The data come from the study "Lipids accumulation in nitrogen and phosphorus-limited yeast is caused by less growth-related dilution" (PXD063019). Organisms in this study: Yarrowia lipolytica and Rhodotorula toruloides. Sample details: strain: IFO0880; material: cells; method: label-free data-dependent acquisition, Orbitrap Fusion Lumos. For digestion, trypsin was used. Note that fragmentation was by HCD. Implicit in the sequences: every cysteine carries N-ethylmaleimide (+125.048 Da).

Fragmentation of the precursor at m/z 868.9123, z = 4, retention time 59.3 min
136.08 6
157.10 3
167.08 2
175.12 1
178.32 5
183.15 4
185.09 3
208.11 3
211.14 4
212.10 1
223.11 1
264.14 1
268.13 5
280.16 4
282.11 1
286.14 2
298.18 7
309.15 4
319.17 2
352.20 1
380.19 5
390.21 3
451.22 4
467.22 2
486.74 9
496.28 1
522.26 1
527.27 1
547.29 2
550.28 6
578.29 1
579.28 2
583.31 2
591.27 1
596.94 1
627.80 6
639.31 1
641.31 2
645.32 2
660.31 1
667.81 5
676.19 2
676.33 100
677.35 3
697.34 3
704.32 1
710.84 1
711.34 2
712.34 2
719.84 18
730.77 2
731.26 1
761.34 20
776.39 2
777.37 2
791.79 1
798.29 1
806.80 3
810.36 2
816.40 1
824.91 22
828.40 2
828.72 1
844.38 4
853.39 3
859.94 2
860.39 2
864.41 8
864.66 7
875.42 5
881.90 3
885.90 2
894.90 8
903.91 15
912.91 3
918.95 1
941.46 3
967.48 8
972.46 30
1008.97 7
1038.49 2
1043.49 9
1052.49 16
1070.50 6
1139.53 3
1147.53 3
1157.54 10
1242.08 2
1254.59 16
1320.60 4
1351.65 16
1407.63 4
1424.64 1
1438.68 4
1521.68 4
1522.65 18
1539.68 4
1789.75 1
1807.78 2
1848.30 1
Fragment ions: 136.08: imm. Y, 157.10: internal PS-CO, 167.08: internal PS-H2O, 175.12: y1, 183.15: internal PL-CO, 185.09: internal PS, 208.11: b2-H2O, 211.14: internal PL, 212.10: internal PN, 264.14: y5^2+, 268.13: internal PST-H2O, 280.16: internal PLS-H2O, 286.14: internal PST, 298.18: internal PLS, 309.15: internal PPN, 319.17: y3, 380.19: internal PPNA, 390.21: y4, 451.22: y13^3+, 486.74: y9^2+, 496.28: internal PSTPL, 522.26: y10^2+, 527.27: y5, 550.28: y16^3+, 579.28: y11^2+, 583.31: internal PSTPLS, 627.80: y12^2+, 641.31: y6, 645.32: y19^3+, 660.31: b11-H2O^2+, 667.81: y13-NH3^2+, 676.33: y13^2+, 697.34: b6-NH3, 704.32: b12-NH3^2+, 710.84: y14-H2O^2+, 711.34: y14-NH3^2+, 712.34: y7, 719.84: y14^2+, 761.34: b13-H2O^2+, 776.39: y15^2+, 810.36: b14-NH3^2+, 816.40: y16-NH3^2+, 824.91: y16^2+, 853.39: b15-H2O^2+, 864.41: prec-H2O^4+, 864.66: prec-NH3^4+, 875.42: y8, 903.91: b16-H2O^2+, 912.91: b16^2+, 918.95: y18^2+, 941.46: b8-NH3, 967.48: y19^2+, 972.46: y9, 1008.97: b18-H2O^2+, 1043.49: y10, 1052.49: b19-H2O^2+, 1070.50: b9-NH3, 1139.53: y11-H2O, 1157.54: y11, 1242.08: b23-H2O^2+, 1254.59: y12, 1320.60: b11-NH3, 1351.65: y13, 1407.63: b12-NH3, 1424.64: b12, 1438.68: y14, 1521.68: b13-H2O, 1522.65: b13-NH3, 1539.68: b13, 1807.78: b16-NH3
Candidates:
- QPAFNRPFESYSDPSTPLSPPNAPYANHAGSR | 99%
Molecular formula: C154H222N44O49
Precursor error: -0.9 ppm
Intensity explained: 88%
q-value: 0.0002
Precursor neutral mass: 3471.620 Da
Residues the ladder does not order: Q1-S12, S15-T16, G30-S31